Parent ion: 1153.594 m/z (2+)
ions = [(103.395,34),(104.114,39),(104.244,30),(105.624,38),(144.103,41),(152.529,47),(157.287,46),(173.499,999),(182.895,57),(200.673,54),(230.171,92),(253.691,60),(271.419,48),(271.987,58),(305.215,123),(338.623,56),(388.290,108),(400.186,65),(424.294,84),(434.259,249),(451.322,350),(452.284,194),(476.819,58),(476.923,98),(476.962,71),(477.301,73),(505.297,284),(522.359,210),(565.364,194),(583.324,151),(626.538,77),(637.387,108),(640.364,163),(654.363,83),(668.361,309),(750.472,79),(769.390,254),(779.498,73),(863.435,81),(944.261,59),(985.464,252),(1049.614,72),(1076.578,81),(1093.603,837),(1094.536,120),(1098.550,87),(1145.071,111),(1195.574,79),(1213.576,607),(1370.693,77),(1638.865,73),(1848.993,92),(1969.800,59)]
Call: [TMTpro]-FMADTDLDPGC[Carbamidomethyl]TLNK[TMTpro]
Chance of being right: 90%
Next best: none
Modifications: a TMTpro tag on the N-terminus, carbamidomethylation on C11 and a TMTpro tag on K15
Share of listed intensity explained: 45%
Bond coverage: 10 of 14
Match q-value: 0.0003
Protein: Threonine--tRNA ligase 1, cytoplasmic (Tars1, Q9D0R2)
Protein positions: 645-659
Species: Mus musculus
Peak labels: 1093.60 y7; 1213.58 b8; 451.32 y1; 769.39 b4; 985.46 b6; 452.28 b1; 565.36 y2; 583.32 b2; 305.22 whole tag; 1145.07 prec-NH3²⁺; 1098.55 b7; 424.29 a1; 654.36 b3; 1076.58 y7-NH3; 1195.57 b8-H2O; 779.50 y4

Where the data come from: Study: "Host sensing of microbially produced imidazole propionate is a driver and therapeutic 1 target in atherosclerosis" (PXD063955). organism=Mus musculus. Cleaved with trypsin. MS/MS on Orbitrap Fusion, fragmentation by HCD.